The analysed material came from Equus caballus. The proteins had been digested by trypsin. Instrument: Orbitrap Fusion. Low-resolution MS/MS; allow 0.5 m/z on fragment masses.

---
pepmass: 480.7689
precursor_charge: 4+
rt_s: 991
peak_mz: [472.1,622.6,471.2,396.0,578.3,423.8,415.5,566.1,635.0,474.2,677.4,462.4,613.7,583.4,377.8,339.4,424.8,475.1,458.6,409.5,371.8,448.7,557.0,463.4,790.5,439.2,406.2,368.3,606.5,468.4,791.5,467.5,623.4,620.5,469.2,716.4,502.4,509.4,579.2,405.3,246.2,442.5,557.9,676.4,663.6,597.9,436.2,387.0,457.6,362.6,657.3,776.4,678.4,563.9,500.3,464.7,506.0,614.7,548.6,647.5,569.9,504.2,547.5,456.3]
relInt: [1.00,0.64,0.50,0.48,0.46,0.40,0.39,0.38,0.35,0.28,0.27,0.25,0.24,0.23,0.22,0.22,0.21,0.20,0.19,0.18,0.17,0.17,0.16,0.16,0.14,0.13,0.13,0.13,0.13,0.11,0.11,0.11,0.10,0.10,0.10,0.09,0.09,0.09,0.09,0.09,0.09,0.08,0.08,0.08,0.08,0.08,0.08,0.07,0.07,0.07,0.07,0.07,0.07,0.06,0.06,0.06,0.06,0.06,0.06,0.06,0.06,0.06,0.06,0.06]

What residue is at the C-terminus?
It is lysine (K).

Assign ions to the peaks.
406.2,y4
578.3,y6 +GD
677.4,y7 +V
339.4,y7++
396.0,y8++ +L
657.3,y13++
509.4,b9++
566.1,b10++ +L
622.6,b11++ +L
415.5,b11+++
557.0,b10-H2O++
790.5,y8 or y15++
579.2,y6 M+1
678.4,y7 M+1

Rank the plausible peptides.
KVLEHTAHTLLVGDSATK
Posterior probability: 0.99
Competing matches: n/a

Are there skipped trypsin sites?
Total missed: 1 (after K1).